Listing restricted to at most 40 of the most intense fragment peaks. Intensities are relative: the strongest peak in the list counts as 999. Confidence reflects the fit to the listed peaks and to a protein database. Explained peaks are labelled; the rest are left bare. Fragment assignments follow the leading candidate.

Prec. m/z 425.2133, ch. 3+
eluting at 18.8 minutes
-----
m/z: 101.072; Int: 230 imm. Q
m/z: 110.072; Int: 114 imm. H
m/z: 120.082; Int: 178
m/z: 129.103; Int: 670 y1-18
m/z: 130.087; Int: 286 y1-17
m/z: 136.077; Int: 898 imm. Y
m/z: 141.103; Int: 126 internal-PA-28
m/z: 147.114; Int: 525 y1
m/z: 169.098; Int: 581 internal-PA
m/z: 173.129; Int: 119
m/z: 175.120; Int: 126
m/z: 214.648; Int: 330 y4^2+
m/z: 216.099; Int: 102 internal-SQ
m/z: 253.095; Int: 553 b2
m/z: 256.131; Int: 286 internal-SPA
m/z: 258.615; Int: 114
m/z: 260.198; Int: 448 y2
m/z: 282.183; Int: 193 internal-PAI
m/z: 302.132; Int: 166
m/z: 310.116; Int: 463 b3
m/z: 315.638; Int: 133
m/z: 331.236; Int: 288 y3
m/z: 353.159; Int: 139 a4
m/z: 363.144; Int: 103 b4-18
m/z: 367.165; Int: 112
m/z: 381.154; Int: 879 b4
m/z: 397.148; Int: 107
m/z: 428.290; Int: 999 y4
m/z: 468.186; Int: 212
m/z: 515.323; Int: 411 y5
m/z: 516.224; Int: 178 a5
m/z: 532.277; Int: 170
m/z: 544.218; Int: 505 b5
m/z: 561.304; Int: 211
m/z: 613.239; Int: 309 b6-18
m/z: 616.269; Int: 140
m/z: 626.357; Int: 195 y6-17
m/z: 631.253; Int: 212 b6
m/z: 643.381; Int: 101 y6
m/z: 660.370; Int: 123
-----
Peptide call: DHGAYSQSPAIK
Assignment confidence: 0.99
Close rivals: nothing close
Modifications: none
Error: +6.4 ppm
Explained intensity: 84%
Backbone bonds with an ion: 10 of 11
Precursor neutral mass: 1272.618 Da
Specificity: one end was not made by the enzyme
Residues the ladder does not order: D1-H2

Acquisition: Experimental condition: run type: standard; material: synthetic tryptic peptide pool. Spectra from Orbitrap Fusion ETD, fragmentation method HCD. The peptides are synthetic standards.